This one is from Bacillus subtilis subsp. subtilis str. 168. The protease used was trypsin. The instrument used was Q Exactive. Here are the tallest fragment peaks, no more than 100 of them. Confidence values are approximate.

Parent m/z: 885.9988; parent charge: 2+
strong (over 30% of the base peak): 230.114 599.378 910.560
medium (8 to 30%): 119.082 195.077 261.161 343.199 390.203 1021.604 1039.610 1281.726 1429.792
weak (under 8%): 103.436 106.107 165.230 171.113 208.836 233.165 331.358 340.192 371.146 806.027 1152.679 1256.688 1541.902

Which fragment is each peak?
599.378	y5
910.560	y8
1039.610	y9
1152.679	y10
1281.726	y11
1541.902	y13
230.114	b2
343.199	b3
1021.604	y9-H2O
233.165	internal-IF-CO
261.161	internal-IF
390.203	internal-IFE

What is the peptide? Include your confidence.
TQIFELEPLTPELIK
Confidence: 99%

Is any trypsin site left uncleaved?
Count: 0.